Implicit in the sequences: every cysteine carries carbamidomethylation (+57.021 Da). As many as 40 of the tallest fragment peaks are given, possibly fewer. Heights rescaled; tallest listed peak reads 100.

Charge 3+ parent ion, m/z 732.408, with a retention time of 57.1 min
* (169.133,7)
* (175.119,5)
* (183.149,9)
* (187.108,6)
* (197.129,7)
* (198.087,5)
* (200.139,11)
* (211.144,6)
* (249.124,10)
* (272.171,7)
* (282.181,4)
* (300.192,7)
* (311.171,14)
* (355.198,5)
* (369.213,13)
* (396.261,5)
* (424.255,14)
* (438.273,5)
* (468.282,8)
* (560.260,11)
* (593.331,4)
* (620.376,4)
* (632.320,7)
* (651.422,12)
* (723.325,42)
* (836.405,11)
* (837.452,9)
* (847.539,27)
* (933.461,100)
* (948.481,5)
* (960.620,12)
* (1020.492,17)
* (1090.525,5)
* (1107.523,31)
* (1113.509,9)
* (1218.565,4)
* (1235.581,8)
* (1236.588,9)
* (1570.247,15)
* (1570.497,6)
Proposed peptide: KVPVNLPVLQSSPLYCQPR, probability 0.99
Mods: only the fixed ones
Calculated monoisotopic mass: 2194.1932 Da
Matched intensity: 71%
Cleavages seen: 11 of 18
Protein match: CUE domain-containing protein (G4VPA5)
Residues: 179-197
Taxon: Schistosoma mansoni
Fragment matches: 169.133 (internal VP-CO), 175.119 (y1), 197.129 (internal VP), 211.144 (b2-NH3), 272.171 (y2), 311.171 (internal PVN), 424.255 (internal PVNL), 438.273 (internal PVLQ), 560.260 (y4), 620.376 (internal PVNLPV), 651.422 (b6), 723.325 (y5), 836.405 (y6), 847.539 (b8), 933.461 (y7), 960.620 (b9), 1020.492 (y8), 1107.523 (y9), 1218.565 (y10-NH3), 1235.581 (y10), 1236.588 (y10 isotope)

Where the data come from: organism=Schistosoma mansoni. Recorded for this sample: material: esophageal fragment; time: adult, 45 days after mouse infection. Digestion of the proteins employed trypsin.